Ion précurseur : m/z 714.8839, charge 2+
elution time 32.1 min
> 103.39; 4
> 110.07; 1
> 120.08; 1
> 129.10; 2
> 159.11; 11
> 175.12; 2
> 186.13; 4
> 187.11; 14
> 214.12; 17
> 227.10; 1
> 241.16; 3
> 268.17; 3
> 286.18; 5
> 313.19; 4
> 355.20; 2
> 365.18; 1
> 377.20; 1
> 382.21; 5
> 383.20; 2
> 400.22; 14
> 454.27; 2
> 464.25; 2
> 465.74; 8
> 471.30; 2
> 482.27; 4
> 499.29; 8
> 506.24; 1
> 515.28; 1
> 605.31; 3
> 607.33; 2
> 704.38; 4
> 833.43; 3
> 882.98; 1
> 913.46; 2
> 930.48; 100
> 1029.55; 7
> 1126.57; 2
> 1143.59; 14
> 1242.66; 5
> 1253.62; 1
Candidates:
1. SVVNVPEVVEMAR (high, 99%)
Elemental formula: C61H105N17O20S; Calculated monoisotopic mass: 1427.7442 Da; Mass error: +6.3 ppm; Explained intensity: 90%; Bond coverage: 10 of 12; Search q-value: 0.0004; Observed mass: 1427.753 Da; Stretches of unproven order: S1-V2, M11-A12
Marked peaks:
175.12: y1
377.20: y3
506.24: y4
605.31: y5
704.38: y6
833.43: y7
930.48: y8
465.74: y8++
1029.55: y9
515.28: y9++
1143.59: y10
1242.66: y11
187.11: b2
286.18: b3
400.22: b4
499.29: b5
913.46: y8-NH3
268.17: b3-H2O
382.21: b4-H2O
383.20: b4-NH3
482.27: b5-NH3
159.11: a2
471.30: a5
186.13: VN-CO internal
214.12: VN internal
227.10: PE internal
313.19: VVN internal

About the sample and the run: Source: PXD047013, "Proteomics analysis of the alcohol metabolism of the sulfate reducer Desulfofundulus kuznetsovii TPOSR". Organism: Desulfofundulus sp. TPOSR. Sample details: strain: TPOSR (DSM 110707); genome: GCF_011393055.1; material: cells; time: mid-exponential phase. For digestion, trypsin was used. Instrument and fragmentation method: Orbitrap Exploris 480, HCD.